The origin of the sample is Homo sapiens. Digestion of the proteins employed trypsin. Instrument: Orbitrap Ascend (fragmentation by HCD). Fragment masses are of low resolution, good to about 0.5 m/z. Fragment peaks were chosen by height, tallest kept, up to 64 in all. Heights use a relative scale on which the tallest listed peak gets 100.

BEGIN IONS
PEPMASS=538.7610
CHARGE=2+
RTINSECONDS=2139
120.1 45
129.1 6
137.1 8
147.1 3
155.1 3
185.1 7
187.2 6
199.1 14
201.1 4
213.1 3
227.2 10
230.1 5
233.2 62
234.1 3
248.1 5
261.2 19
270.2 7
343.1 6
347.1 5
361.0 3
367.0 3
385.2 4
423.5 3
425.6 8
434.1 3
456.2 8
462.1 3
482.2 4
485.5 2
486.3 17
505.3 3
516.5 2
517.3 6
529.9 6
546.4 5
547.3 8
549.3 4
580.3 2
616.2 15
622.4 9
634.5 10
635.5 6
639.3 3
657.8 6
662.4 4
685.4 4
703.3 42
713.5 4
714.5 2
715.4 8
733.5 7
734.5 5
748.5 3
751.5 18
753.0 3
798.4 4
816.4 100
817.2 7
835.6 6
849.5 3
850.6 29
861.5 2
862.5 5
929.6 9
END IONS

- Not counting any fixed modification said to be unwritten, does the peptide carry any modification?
  Yes, the following: carbamidomethylation on C5 and a heavy SILAC label on K9.

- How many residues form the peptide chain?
  It has 9 residues.

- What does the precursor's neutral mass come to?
  Taking the proton mass 1.00728 off the m/z and then multiplying by 2 gives 1075.507 Da.

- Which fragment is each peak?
  816.4 is y7, 233.2 is a2, 703.3 is y6, 261.2 is b2, 616.2 is y5, 929.6 is y8, 137.1 is y1-H2O, 456.2 is y4, 270.2 is y2, 685.4 is y6-H2O, 385.2 is y3, 798.4 is y7-H2O, 155.1 is y1

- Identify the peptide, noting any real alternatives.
  FILSC[Carbamidomethyl]ADDK[Label:13C(6)15N(2)]
Match confidence: very strong
Other contenders: -

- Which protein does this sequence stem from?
  Platelet-activating factor acetylhydrolase IB subunit beta (PAFAH1B1, P43034), residues 352 to 360.

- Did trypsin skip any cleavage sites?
  The peptide contains none.